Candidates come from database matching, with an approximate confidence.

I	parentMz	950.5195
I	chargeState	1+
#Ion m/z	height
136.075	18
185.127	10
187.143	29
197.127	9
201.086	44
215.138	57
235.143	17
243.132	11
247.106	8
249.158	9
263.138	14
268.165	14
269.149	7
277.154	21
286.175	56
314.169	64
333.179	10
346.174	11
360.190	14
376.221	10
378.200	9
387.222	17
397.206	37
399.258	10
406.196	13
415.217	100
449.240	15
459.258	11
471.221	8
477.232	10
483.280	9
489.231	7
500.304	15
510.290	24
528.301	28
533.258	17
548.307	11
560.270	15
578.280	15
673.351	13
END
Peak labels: immonium Y (136.075) | int LA (185.127) | a2 (187.143) | int AE (201.086) | b2 (215.138) | int YV-CO (235.143) | int EI (243.132) | int IY-CO (249.158) | int YV (263.138) | int IY (277.154) | b3 (286.175) | int LAE (314.169) | int IYV (376.221) | a4 (387.222) | b4-H2O (397.206) | int EIY (406.196) | b4 (415.217) | int AEIY (477.232) | a5 (500.304) | b5-H2O (510.290) | b5 (528.301) | b6-H2O (673.351)
Top hit: TLAEIYVAA (confidence 0.90)
Chemical formula: C44H71N9O14; Calculated monoisotopic mass: 949.5120 Da; Precursor mass error: +0.2 ppm; Matched intensity: 76%; Bonds covered: 4 of 8; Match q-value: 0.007; Order taken from the database: T1-L2, Y6-A9

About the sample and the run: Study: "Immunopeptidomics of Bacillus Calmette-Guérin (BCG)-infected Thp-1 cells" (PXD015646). The study looks for mycobacterial peptides presented by HLA molecules on THP-1 macrophages infected with BCG, to find new tuberculosis vaccine antigens. HLA class I (W6/32) peptides were eluted from infected cells under several conditions (live or heat-killed BCG, with or without IFN-gamma plus anti-IL10, harvested at 1 or 7 days). Each sample was split into two HPLC fraction pools. Recorded for this sample: organism: Homo sapiens infected with Mycobacterium bovis BCG; strain: THP-1; material: macrophage-like cells (PMA-differentiated); treatment: infection with BCG-GFP; extract: HLA class I-bound peptides (W6/32 immunoprecipitation); fraction: pooled odd HPLC fractions. The samples were not digested with a protease. Spectrometer: Orbitrap Fusion Lumos.